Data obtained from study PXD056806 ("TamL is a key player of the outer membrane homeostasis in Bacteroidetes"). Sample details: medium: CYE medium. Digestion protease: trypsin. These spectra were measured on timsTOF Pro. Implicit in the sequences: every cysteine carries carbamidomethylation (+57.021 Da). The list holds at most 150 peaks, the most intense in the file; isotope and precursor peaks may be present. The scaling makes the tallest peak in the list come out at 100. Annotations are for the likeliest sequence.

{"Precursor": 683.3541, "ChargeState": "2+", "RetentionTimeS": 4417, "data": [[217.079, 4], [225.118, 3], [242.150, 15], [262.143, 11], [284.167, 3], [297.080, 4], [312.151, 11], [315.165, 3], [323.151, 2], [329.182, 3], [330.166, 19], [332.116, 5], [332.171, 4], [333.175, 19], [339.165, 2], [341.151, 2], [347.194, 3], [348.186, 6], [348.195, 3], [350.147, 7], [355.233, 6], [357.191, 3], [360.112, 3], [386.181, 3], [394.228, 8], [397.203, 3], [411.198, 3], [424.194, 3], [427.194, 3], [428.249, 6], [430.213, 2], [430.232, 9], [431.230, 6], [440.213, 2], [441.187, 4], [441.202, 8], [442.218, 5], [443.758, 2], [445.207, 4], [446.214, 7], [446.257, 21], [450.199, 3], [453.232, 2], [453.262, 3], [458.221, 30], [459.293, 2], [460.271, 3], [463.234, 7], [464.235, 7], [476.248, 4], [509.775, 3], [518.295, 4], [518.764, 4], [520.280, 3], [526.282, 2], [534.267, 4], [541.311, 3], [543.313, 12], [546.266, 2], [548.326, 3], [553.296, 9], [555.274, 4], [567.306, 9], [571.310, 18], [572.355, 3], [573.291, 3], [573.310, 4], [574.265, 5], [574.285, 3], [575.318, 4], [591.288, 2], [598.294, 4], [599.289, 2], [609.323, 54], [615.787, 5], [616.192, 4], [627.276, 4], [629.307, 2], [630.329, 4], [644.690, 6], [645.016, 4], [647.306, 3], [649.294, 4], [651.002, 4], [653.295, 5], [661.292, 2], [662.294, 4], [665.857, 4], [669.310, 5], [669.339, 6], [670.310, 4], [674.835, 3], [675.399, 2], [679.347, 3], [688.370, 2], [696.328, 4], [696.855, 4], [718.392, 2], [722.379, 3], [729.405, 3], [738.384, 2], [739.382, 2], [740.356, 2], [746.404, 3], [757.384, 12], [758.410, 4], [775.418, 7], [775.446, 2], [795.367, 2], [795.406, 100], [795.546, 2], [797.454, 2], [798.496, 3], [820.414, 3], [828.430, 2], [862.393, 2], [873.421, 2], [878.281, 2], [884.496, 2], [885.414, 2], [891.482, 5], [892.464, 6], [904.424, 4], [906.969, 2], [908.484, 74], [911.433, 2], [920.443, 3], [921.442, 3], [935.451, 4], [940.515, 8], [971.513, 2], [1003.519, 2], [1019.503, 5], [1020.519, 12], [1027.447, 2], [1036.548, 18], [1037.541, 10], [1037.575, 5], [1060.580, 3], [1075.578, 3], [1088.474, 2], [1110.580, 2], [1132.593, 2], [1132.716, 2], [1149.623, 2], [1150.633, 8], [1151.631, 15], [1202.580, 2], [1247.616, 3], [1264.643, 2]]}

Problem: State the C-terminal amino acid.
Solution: K, lysine.

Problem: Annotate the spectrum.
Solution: 262.143 is y2 | 333.175 is y3 | 446.257 is y4 | 609.323 is y5 | 795.406 is y6 | 908.484 is y7 | 1036.548 is y8 | 1149.623 is y9 | 575.318 is y9++ | 1264.643 is y10 | 217.079 is b2 | 330.166 is b3 | 458.221 is b4 | 571.310 is b5 | 757.384 is b6 | 920.443 is b7 | 315.165 is y3-H2O | 428.249 is y4-H2O | 1019.503 is y8-NH3 | 509.775 is y8-H2O++ | 1132.593 is y9-NH3 | 1247.616 is y10-NH3 | 312.151 is b3-H2O | 440.213 is b4-H2O | 441.202 is b4-NH3 | 553.296 is b5-H2O | 739.382 is b6-H2O | 740.356 is b6-NH3 | 1202.580 is b10-NH3 | 430.232 is a4 | 543.313 is a5 | 674.835 is precursor-NH3++ | 242.150 is int(LQ) | 350.147 is int(WY) | 355.233 is int(LQL) | 463.234 is int(LWY) | 534.267 is int(WYLA) | 541.311 is int(LQLW) | 591.288 is int(QLWY) | 921.442 is b7 M+1

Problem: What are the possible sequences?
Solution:
#1 TDLQLWYLADK (firm, 99%)

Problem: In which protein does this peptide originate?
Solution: Thiol-disulfide isomerase or thioredoxin (SAMN05444388_11195, A0A1M5TEG4), residues 175 to 185 (shared; other genes: 1).